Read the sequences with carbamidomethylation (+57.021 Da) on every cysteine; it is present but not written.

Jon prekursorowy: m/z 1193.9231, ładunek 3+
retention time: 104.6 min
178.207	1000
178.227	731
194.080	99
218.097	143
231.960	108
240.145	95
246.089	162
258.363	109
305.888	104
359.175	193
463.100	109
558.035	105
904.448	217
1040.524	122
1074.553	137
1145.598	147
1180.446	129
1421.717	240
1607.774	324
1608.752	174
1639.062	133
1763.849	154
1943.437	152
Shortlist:
- NMITGTSQADCAVLIVAAGVGEFEAGISK(gg)NGQTR	weak
Identified fragments: 218.10 -> a2, 246.09 -> b2, 359.18 -> b3, 904.45 -> y7, 1074.55 -> y9, 1145.60 -> y10, 1421.72 -> y12, 1607.77 -> y14, 1763.85 -> y16

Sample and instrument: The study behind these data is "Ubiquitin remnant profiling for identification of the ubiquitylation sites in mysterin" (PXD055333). In terms of species, the sample is from Homo sapiens. Recorded for this sample: strain: HEK293T; material: cells; genotype: mysterin RING finger mutant (H4014N) overexpression; extract: K-ε-GG ubiquitin remnant peptide enrichment. Proteolytic enzyme: trypsin. Mass spectrometer: Orbitrap Fusion Lumos. Fragmentation method: HCD.